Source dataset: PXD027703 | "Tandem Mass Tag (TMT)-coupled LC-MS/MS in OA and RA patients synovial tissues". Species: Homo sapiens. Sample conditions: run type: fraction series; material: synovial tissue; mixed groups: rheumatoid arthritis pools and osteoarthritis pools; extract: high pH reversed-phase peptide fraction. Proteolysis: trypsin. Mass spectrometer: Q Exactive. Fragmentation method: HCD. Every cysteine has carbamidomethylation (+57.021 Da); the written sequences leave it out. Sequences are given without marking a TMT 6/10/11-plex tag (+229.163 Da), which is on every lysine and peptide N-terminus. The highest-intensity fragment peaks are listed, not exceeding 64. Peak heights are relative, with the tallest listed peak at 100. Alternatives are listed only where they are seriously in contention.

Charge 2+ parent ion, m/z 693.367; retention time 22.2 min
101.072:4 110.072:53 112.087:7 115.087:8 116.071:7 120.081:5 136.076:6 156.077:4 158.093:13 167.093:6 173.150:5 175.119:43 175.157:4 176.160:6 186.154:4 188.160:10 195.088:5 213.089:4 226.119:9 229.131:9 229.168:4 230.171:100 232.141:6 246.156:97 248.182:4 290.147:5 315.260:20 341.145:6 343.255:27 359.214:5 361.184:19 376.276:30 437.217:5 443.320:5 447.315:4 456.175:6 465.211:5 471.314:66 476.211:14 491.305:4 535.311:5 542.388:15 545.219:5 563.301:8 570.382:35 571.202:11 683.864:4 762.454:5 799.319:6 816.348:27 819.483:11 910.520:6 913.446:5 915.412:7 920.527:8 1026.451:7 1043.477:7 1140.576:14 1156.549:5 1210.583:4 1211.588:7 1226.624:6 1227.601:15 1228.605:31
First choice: IQVPQDDDAR
Estimated confidence: 99%
Calculated monoisotopic mass: 1384.7149 Da; Cleavages seen: 7 of 9; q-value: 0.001; Source protein: Staphylococcal nuclease domain-containing protein 1 (SND1, Q7KZF4); Specificity: one end was not made by the enzyme; Order not shown by the fragments: P4-D6
Peak identities:
101.072 4 imm Q
110.072 53 none
112.087 7 imm R-NH3
115.087 8 none
116.071 7 none
120.081 5 none
136.076 6 none
156.077 4 none
158.093 13 y1-NH3
167.093 6 none
173.150 5 none
175.119 43 y1
175.157 4 none
176.160 6 none
186.154 4 none
188.160 10 none
195.088 5 none
213.089 4 none
226.119 9 PQ internal
229.131 9 y2-NH3
229.168 4 none
230.171 100 intact tag
232.141 6 none
246.156 97 y2
248.182 4 none
290.147 5 none
315.260 20 a1
341.145 6 PQD internal
343.255 27 b1
359.214 5 none
361.184 19 y3
376.276 30 none
437.217 5 none
443.320 5 a2
447.315 4 none
456.175 6 PQDD internal
465.211 5 none
471.314 66 b2
476.211 14 y4
491.305 4 none
535.311 5 none
542.388 15 a3
545.219 5 none
563.301 8 none
570.382 35 b3
571.202 11 PQDDD internal
683.864 4 none
762.454 5 none
799.319 6 y7-NH3
816.348 27 y7
819.483 11 none
910.520 6 b6
913.446 5 none
915.412 7 y8
920.527 8 none
1026.451 7 y9-NH3
1043.477 7 y9
1140.576 14 b8
1156.549 5 none
1210.583 4 none
1211.588 7 none
1226.624 6 none
1227.601 15 none
1228.605 31 none